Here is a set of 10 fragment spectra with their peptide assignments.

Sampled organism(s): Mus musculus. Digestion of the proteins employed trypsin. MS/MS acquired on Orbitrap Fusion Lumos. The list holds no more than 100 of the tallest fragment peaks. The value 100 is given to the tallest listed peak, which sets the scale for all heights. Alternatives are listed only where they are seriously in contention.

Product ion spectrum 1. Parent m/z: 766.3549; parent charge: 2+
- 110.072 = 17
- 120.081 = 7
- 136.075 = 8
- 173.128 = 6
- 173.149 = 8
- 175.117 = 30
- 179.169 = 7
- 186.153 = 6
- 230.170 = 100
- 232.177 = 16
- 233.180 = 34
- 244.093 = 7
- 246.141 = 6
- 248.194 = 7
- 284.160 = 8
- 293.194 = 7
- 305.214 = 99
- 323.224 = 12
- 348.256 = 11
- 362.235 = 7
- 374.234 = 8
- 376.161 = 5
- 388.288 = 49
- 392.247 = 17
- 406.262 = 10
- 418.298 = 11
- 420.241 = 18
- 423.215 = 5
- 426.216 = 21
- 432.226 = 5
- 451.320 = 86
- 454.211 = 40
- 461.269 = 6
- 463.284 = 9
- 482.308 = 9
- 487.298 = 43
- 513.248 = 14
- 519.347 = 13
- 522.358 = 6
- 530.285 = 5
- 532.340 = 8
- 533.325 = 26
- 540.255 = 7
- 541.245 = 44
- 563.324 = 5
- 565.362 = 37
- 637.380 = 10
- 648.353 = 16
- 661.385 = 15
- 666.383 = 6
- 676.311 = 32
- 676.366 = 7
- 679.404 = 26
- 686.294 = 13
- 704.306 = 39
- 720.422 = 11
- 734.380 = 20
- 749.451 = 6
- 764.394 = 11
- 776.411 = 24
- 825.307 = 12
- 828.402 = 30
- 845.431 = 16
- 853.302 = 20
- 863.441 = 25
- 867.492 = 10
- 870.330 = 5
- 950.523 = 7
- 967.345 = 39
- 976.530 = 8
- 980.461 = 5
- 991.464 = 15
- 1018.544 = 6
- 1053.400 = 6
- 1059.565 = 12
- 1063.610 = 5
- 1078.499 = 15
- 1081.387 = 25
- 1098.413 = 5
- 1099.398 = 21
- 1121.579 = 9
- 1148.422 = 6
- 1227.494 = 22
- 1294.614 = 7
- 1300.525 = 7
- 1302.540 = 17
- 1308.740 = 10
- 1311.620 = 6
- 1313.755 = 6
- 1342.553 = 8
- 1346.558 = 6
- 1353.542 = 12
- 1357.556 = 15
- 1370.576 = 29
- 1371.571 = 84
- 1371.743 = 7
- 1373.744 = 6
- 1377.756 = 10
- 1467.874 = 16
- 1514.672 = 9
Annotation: y1 +K[+304.2071] (451.320), y2 +N (565.362), y3 +N (679.404), y4 +C[+45.9877] (828.402), y5 +Y (991.464), y6 +S (1078.499), b1 +[+304.2071]-C[+45.9877] (454.211), b2 +S (541.245), b3 +Y (704.306), b4 +C[+45.9877] (853.302), b5 +N (967.345), b6 +N (1081.387), b3-H2O (686.294), a1 (426.216), a2 (513.248), a3 (676.311), a4 (825.307), a6 (1053.400), immonium Y (136.075), whole tag (305.214)
Proposed peptides:
1. [+304.2071]-C[+45.9877]SYC[+45.9877]NNK[+304.2071], 90%

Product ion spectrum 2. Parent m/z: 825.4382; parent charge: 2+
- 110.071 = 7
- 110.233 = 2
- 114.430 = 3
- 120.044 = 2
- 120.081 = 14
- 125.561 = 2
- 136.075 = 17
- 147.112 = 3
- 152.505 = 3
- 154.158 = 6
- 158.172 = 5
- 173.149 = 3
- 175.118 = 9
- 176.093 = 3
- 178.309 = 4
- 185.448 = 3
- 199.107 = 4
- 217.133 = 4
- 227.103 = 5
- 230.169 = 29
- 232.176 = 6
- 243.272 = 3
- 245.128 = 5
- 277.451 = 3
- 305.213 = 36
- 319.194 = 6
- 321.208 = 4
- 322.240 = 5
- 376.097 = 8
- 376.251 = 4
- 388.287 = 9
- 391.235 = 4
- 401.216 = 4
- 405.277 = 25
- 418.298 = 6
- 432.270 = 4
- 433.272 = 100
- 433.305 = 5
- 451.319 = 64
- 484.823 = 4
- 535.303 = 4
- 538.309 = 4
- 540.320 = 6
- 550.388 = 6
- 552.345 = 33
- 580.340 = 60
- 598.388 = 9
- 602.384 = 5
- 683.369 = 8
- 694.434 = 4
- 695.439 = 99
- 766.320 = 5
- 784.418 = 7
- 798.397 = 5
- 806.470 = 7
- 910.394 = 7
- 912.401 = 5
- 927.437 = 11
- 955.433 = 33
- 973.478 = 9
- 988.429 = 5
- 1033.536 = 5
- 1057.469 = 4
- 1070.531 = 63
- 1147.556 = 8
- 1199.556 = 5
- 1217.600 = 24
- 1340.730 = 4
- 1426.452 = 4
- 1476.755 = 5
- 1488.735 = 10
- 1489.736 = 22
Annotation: y1 +K[+304.2071] (451.319), y2 +F (598.388), y3 +P (695.439), y5 +C[+45.9877]E (973.478), y6 +P (1070.531), y7 +F (1217.600), b1 +[+304.2071]-Q (433.272), b2 +F (580.340), b5 +PC[+45.9877]E (955.433), b7 +PF (1199.556), y1-H2O (433.305), y4-H2O (806.470), a1 (405.277), a2 (552.345), a5 (927.437), int. EP-CO (199.107), int. FP-CO (217.133), int. EP (227.103), int. FP (245.128), int. PC[+45.9877]E (376.097), immonium F (120.081), whole tag (305.213)
Proposed peptides:
1. [+304.2071]-QFPC[+45.9877]EPFK[+304.2071], 90%

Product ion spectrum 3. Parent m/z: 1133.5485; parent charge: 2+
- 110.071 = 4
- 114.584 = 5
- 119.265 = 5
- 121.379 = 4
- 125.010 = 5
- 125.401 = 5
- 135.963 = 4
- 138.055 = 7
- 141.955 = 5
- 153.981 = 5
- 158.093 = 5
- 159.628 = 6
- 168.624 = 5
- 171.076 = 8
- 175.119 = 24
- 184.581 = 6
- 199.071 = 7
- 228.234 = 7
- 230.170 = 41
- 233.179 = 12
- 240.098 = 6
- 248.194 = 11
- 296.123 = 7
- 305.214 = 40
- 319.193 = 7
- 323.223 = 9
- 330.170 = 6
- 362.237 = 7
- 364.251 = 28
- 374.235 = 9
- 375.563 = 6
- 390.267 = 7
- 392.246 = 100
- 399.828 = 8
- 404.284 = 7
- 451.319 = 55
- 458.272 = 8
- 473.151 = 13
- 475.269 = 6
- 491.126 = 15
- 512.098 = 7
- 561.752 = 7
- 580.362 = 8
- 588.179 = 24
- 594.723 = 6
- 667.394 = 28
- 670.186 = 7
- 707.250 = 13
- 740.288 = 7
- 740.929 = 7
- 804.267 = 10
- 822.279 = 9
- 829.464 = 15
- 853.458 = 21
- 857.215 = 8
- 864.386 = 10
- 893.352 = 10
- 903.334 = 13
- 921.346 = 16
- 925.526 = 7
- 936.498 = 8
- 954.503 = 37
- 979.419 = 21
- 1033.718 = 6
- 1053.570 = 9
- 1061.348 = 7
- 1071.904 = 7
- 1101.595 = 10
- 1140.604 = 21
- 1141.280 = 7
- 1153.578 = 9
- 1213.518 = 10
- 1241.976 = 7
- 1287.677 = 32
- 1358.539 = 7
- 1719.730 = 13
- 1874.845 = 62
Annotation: y1 +K[+304.2071] (451.319), y2 +E (580.362), y3 +S (667.394), y5 +GE (853.458), y6 +T (954.503), y7 +V (1053.570), y8 +S (1140.604), y9 +F (1287.677), y14 (1874.845), b1 +[+304.2071]-S (392.246), b5 (864.386), b6 +D (979.419), b8 +FS (1213.518), y6-H2O (936.498), a1 (364.251), int. PPC[+45.9877]E (473.151), int. PC[+45.9877]ED (491.126), int. PPC[+45.9877]ED (588.179), whole tag (305.214)
Proposed peptides:
1. [+304.2071]-SPPC[+45.9877]EDFSVTGESEK[+304.2071], 90%

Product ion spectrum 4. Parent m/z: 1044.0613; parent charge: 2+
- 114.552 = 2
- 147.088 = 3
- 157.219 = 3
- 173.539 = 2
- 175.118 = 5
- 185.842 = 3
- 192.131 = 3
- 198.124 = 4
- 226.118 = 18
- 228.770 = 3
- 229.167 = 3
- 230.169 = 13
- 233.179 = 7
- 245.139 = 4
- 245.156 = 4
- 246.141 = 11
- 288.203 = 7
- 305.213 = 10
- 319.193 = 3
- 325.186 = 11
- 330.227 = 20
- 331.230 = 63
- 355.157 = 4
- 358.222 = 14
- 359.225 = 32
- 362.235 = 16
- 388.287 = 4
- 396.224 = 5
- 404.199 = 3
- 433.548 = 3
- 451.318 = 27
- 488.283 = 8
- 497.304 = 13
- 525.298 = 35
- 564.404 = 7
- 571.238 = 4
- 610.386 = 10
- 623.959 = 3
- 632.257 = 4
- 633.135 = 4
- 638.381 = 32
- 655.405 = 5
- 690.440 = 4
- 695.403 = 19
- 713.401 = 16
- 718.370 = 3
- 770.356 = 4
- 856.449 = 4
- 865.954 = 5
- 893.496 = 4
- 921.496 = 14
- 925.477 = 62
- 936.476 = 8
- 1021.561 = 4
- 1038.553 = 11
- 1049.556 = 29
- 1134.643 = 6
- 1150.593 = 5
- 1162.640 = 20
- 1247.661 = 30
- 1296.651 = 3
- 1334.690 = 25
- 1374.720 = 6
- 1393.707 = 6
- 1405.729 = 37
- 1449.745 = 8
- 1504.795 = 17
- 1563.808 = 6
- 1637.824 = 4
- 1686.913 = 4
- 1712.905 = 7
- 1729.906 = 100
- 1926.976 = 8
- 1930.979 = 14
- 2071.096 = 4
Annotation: y1 +K[+304.2071] (451.318), y2 +L (564.404), y3 +C[+45.9877] (713.401), y5 +PD (925.477), y6 +L (1038.553), y10 (1449.745), b1 +[+304.2071]-G (362.235), b2 +Y (525.298), b3 +L (638.381), b4 +G (695.403), b6 +PE (921.496), b7 +Q (1049.556), b8 +L (1162.640), b10 +PD (1374.720), a2 (497.304), a3 (610.386), a7 (1021.561), a8 (1134.643), int. PEQ (355.157), whole tag (305.213)
Proposed peptides:
1. [+304.2071]-GYLGPEQLPDC[+45.9877]LK[+304.2071], 90%

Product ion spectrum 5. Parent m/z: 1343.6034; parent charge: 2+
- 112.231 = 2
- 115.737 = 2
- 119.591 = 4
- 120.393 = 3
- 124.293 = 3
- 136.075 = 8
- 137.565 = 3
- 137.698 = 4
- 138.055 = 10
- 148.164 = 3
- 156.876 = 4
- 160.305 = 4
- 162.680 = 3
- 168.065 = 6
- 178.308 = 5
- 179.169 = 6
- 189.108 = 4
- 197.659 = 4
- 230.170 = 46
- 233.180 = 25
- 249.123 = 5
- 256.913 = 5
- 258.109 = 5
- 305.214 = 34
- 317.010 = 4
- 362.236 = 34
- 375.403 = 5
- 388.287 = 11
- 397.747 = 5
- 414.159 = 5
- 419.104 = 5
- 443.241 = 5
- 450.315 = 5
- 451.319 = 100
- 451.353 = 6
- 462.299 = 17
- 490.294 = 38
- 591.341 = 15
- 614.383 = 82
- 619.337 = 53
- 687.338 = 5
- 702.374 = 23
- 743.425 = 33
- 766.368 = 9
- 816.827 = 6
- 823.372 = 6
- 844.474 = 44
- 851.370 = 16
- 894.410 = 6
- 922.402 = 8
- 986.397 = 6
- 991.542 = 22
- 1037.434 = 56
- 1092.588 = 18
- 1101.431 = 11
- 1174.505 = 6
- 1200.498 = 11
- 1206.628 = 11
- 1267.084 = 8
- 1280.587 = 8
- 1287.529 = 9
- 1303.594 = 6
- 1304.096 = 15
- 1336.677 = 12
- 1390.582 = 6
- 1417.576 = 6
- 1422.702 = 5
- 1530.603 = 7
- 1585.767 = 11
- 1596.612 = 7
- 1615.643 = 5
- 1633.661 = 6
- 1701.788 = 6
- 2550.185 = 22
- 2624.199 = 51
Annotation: y1 +K[+304.2071] (451.319), y2 +Y (614.383), y3 +E (743.425), y4 +T (844.474), y5 +F (991.542), y6 +T (1092.588), y7 +N (1206.628), y9 +SE (1422.702), y10 +Y (1585.767), b1 +[+304.2071]-G (362.236), b2 +Q (490.294), b3 +E (619.337), b4 +M[+15.9949] (766.368), b6 +C[+45.9877]A (986.397), b7 +D (1101.431), b4-CH4SO (702.374), b5-CH4SO (851.370), b6-CH4SO (922.402), b7-CH4SO (1037.434), b8-CH4SO (1200.498), b9-CH4SO (1287.529), a2 (462.299), a3 (591.341), int. TF (249.123), int. QE (258.109), immonium Y (136.075), whole tag (305.214)
Proposed peptides:
1. [+304.2071]-GQEM[+15.9949]C[+45.9877]ADYSENTFTEYK[+304.2071], 90%

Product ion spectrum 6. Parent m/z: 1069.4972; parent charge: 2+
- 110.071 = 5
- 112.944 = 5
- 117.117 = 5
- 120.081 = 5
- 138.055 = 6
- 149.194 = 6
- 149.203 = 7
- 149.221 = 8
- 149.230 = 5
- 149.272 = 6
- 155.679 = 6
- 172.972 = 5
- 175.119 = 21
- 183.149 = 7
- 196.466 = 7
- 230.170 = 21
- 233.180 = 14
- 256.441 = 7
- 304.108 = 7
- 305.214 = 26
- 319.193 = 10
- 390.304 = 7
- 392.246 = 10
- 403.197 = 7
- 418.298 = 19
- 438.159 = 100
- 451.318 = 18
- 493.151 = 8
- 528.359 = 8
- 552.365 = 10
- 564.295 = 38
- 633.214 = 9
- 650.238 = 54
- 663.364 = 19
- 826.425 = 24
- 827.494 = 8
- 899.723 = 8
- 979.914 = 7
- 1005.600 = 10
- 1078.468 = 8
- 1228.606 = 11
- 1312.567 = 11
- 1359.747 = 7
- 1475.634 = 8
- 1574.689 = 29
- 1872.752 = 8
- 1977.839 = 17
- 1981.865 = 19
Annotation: y1 +R (175.119), y4 +GC[+45.9877]G (438.159), y6 +PD (650.238), y10 (1078.468), y12 +SF (1312.567), y13 +Y (1475.634), y14 +V (1574.689), b1 +[+304.2071]-S (392.246), b3 +GD (564.295), b4 +V (663.364), b5 +Y (826.425), y6-NH3 (633.214), b9-H2O (1228.606), immonium F (120.081), whole tag (305.214)
Proposed peptides:
1. [+304.2071]-SGDVYSFSVLEPDGC[+45.9877]GR, 90%

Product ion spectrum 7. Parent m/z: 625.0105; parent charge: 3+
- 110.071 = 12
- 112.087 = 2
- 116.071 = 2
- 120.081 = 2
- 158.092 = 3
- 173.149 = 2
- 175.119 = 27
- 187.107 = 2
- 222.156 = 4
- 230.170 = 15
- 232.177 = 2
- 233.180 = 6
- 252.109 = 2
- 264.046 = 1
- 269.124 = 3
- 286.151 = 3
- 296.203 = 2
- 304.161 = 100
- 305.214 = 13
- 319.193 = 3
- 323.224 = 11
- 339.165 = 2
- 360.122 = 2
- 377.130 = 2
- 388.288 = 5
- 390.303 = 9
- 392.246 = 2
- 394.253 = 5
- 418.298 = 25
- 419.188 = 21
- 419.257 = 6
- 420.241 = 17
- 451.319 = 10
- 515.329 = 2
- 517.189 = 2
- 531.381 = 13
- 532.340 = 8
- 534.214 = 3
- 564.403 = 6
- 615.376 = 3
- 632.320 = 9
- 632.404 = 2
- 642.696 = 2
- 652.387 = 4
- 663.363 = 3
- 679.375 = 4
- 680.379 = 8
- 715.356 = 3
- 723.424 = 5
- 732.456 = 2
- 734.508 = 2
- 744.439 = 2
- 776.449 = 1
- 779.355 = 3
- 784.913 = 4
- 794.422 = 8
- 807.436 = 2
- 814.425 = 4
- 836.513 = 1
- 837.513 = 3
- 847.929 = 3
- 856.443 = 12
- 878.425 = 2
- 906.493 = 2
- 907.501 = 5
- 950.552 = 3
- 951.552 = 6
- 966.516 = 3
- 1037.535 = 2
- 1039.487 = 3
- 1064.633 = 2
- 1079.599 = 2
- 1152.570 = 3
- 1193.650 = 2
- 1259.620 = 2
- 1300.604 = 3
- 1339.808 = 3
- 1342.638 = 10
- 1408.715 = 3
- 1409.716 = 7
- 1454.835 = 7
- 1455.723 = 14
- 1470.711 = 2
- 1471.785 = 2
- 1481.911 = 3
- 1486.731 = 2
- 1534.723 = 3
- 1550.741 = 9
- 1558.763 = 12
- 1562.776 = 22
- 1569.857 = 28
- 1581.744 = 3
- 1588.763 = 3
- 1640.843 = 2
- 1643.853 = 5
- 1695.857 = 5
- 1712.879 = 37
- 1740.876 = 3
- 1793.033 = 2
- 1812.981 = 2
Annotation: y1 +R (175.119), y2 +E (304.161), y3 +D (419.188), y4 +D (534.214), y5 +K[+304.2071] (966.516), y6 +L (1079.599), y7 +N (1193.650), y8 +C[+45.9877] (1342.638), y9 +I (1455.723), b1 +[+304.2071]-I (418.298), b2 +I (531.381), b3 +C[+45.9877] (680.379), b4 +N (794.422), b5 +L (907.501), b6 +K[+304.2071] (1339.808), b7 +D (1454.835), b8 +D (1569.857), y1-NH3 (158.092), y2-H2O (286.151), y4-NH3 (517.189), a1 (390.303), a3 (652.387), int. C[+45.9877]N (264.046), int. IC[+45.9877]N (377.130), int. K[+304.2071]DD (663.363), int. LK[+304.2071]DD (776.449), immonium R-NH3 (112.087), whole tag (305.214)
Proposed peptides:
1. [+304.2071]-IIC[+45.9877]NLK[+304.2071]DDER, 90%

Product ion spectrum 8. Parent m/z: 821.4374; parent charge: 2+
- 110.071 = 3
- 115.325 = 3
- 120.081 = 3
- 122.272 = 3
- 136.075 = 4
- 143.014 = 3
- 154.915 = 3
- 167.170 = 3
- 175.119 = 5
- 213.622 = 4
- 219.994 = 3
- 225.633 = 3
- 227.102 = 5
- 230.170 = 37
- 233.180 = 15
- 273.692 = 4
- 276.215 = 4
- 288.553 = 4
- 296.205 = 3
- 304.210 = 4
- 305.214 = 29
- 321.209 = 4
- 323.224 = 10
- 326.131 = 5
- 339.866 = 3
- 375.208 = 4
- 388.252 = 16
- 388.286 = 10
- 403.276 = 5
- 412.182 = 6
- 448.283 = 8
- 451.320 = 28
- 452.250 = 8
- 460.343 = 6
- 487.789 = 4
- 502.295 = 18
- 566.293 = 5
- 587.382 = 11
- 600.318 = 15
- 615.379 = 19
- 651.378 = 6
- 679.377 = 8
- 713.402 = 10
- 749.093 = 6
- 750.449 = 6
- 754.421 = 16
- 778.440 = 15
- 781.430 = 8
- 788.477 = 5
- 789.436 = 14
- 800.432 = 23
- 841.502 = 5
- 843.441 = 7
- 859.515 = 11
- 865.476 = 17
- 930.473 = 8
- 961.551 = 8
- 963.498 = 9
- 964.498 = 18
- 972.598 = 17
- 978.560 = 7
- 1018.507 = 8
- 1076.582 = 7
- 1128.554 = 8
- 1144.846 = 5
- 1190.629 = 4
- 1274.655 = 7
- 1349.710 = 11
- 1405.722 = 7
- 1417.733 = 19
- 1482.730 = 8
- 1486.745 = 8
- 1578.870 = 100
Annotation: y1 +K[+304.2071] (451.320), y2 +C[+45.9877] (600.318), y3 +L (713.402), y4 +S (800.432), y5 +Y (963.498), y6 +L (1076.582), y7 +N (1190.629), b1 +[+304.2071]-M[+15.9949] (452.250), b2 +N (566.293), b3 +L (679.377), b2-CH4SO (502.295), b3-CH4SO (615.379), b4-CH4SO (778.440), b5-CH4SO (865.476), b6-CH4SO (978.560), a3 (651.378), p-CH4SO^2+ (789.436), immonium Y (136.075), whole tag (305.214)
Proposed peptides:
1. [+304.2071]-M[+15.9949]NLYSLC[+45.9877]K[+304.2071], 90%

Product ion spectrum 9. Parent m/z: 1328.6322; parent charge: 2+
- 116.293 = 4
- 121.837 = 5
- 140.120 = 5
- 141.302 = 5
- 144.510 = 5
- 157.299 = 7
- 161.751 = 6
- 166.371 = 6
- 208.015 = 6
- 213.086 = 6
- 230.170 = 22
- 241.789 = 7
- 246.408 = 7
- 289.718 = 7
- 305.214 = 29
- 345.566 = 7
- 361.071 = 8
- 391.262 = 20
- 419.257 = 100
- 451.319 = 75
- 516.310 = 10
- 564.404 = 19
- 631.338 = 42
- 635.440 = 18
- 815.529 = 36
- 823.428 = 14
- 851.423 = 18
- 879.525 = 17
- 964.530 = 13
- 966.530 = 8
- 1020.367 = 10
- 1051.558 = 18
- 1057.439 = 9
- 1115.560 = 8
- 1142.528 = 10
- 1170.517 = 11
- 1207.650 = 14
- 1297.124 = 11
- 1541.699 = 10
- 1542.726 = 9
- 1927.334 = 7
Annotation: y1 +K[+304.2071] (451.319), y2 +I (564.404), y3 +A (635.440), y5 +PM[+15.9949] (879.525), y7 +SC[+45.9877] (1115.560), b1 +[+304.2071]-N (419.257), b2 +P (516.310), b3 +D (631.338), b5 +GY (851.423), b7 +C[+45.9877]G (1057.439), b8 +L (1170.517), b13 (1541.699), y5-CH4SO (815.529), y6-CH4SO (964.530), y7-CH4SO (1051.558), y9-CH4SO (1207.650), a1 (391.262), a5 (823.428), a8 (1142.528), int. PD (213.086), whole tag (305.214)
Proposed peptides:
1. [+304.2071]-NPDGYC[+45.9877]GLGGTGVSC[+45.9877]PM[+15.9949]AIK[+304.2071], 90%

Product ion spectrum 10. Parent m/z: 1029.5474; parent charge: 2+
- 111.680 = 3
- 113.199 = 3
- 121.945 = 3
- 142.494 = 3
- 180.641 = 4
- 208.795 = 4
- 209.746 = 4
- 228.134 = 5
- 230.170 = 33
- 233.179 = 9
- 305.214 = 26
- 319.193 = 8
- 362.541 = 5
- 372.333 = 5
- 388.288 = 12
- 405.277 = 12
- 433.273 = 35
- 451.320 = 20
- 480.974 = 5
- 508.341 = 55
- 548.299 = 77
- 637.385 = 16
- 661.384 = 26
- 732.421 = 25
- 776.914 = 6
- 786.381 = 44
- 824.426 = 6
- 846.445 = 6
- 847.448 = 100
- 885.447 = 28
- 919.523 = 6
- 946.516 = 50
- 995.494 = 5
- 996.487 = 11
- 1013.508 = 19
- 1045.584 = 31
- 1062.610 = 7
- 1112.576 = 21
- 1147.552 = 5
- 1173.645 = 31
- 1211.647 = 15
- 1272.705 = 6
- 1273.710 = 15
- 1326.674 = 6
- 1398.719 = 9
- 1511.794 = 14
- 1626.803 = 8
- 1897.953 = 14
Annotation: y1 +K[+304.2071] (451.320), y2 +G (508.341), y3 +E (637.385), y4 +C[+45.9877] (786.381), y5 +V (885.447), y6 +Q (1013.508), y7 +V (1112.576), y8 +V (1211.647), y9 +D (1326.674), b1 +[+304.2071]-Q (433.273), b2 +D (548.299), b3 +L (661.384), b4 +A (732.421), b5 +D (847.448), b6 +V (946.516), b7 +V (1045.584), b8 +Q (1173.645), b9 +V (1272.705), y6-H2O (995.494), y6-NH3 (996.487), a1 (405.277), int. VQ (228.134), whole tag (305.214)
Proposed peptides:
1. [+304.2071]-QDLADVVQVC[+45.9877]EGK[+304.2071], 90%